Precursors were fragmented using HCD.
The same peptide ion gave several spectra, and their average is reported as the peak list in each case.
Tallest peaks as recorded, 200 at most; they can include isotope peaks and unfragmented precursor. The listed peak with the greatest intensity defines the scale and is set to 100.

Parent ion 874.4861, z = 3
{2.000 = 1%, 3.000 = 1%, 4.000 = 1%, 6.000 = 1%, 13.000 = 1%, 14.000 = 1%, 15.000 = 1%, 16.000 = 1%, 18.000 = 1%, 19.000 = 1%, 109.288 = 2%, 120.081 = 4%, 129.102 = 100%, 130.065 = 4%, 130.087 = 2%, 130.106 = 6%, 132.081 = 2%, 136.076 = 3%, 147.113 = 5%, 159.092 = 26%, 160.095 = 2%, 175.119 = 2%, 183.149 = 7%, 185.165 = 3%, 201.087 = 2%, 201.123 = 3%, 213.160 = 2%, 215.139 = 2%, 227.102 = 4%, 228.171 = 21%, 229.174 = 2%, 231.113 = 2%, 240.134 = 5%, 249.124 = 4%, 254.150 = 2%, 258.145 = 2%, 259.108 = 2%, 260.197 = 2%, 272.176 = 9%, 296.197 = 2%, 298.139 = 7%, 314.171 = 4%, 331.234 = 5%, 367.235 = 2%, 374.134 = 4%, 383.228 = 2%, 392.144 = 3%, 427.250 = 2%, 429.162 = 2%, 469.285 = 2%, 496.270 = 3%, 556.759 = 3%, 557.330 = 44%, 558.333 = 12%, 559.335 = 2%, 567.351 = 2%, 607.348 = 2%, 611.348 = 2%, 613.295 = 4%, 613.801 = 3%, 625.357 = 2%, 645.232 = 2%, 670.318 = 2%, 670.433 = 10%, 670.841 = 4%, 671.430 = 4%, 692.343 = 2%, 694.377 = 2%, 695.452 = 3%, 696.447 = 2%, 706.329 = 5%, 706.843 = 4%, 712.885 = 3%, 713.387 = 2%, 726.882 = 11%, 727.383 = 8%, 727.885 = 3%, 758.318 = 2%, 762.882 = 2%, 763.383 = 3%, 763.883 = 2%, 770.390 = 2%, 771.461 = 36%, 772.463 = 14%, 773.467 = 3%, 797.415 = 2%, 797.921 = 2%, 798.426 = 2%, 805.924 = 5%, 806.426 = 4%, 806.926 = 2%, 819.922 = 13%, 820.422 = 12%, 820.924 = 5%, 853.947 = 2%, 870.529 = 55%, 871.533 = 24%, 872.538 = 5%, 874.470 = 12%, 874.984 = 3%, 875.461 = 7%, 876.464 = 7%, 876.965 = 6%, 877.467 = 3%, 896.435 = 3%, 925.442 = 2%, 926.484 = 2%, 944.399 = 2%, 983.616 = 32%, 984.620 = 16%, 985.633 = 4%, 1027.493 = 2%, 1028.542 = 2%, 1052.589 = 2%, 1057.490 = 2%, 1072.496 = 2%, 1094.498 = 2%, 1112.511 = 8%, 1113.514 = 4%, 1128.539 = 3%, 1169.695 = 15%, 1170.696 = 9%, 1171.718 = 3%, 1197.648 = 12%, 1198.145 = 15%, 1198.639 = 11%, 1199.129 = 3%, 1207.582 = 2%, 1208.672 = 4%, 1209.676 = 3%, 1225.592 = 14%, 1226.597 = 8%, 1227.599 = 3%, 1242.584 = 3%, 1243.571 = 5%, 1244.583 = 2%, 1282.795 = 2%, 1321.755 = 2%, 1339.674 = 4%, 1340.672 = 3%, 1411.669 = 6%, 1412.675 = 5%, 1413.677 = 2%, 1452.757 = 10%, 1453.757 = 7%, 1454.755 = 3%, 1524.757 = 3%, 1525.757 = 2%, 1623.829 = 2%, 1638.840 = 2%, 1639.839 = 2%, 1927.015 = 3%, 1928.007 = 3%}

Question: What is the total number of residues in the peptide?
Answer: Length: 23 residues.

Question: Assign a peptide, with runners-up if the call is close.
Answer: VKPLEKPESDSELWIVTLPEALK
Chance of being right: 99%

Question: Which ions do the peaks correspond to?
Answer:
ion	m/z
y(1)	147.11
y(2)	260.20
y(3)	331.23
y(5)	557.33
y(7)	771.46
y(8)	870.53
y(9)	983.62
y(10)	1169.70
y(17)	1927.02
y(21) 2+	1197.65
b(2)	228.17
b(5)	567.35
b(6)	695.45
b(12)	1339.67
b(13)	1452.76
b(13) 2+	726.88
b(14)	1638.84
b(14) 2+	819.92
y(1)-H2O	129.10
y(1)-NH3	130.09
y(8)-NH3 2+	427.25
internal IV-CO	185.17
internal EA	201.09
internal VT	201.12
internal IV	213.16
internal TL	215.14
internal PE	227.10
internal EK-H2O	240.13
internal EK	258.15
internal PEA	298.14
internal EAL	314.17
internal PESD	429.16
internal PESDSE	645.23
internal PLEKPE	694.38
Imm-W	159.09
y(1)-H2O isotope	130.11
Imm-W isotope	160.10
b(2) isotope	229.17
y(5) isotope	558.33
y(5) 2nd isotope	559.34
b(6) isotope	696.45
b(13) 2+ isotope	727.38
b(13) 2+ 2nd isotope	727.89
y(7) isotope	772.46
y(7) 2nd isotope	773.47
b(14) 2+ isotope	820.42
b(14) 2+ 2nd isotope	820.92
y(8) isotope	871.53
y(8) 2nd isotope	872.54
y(9) isotope	984.62
y(9) 2nd isotope	985.63
y(10) isotope	1170.70
y(10) 2nd isotope	1171.72
y(21) 2+ isotope	1198.15
y(21) 2+ 2nd isotope	1198.64
y(21) 2+ 3rd isotope	1199.13
b(12) isotope	1340.67
b(13) isotope	1453.76
b(13) 2nd isotope	1454.76
b(14) isotope	1639.84
y(17) isotope	1928.01

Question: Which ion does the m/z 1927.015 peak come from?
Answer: At m/z 1927.015: y(17), corresponding to the last 17 residues (PESDSELWIVTLPEALK), charge 1+.

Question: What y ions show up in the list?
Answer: y1, y2, y3, y5, y7, y8, y9, y10, y17 and y21.